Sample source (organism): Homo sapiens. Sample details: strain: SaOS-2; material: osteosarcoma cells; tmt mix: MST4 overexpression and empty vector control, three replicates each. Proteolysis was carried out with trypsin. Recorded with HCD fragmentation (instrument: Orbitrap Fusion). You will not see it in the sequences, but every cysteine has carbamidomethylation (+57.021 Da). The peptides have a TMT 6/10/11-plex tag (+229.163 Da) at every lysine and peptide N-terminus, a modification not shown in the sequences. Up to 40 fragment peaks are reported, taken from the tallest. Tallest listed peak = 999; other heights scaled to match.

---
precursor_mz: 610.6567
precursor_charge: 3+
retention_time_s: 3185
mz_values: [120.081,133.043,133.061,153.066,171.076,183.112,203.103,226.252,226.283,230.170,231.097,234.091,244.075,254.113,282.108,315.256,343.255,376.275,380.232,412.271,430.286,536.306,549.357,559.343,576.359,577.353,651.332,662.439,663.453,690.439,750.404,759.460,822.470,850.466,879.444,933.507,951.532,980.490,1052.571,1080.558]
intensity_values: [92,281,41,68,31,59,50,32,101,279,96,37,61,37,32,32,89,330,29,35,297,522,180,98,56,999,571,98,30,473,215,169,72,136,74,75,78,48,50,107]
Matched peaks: imm F = 120.081; imm C(cam) = 133.043; internal TE-CO = 203.103; whole tag = 230.170; internal TE = 231.097; a1 = 315.256; b1 = 343.255; y1 = 376.275; b2-H2O = 412.271; b2 = 430.286; y2 = 536.306; a3 = 549.357; b3-H2O = 559.343; b3 = 577.353; y3 = 651.332; a4 = 662.439; b4 = 690.439; y4 = 750.404; a5 = 822.470; b5 = 850.466; y5 = 879.444; b6-H2O = 933.507; y6 = 980.490; b7 = 1080.558
Ranking: {"LSFICTEVDCK": "99%"}
Formula: C74[13C]8H134N16[15N]2O24S2
Theoretical neutral mass: 1828.9469 Da
Matched intensity: 85%
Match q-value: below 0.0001
Protein match: Fermitin family homolog 2 (FERMT2, Q96AC1)
Residues: 634-644
Taxon: Homo sapiens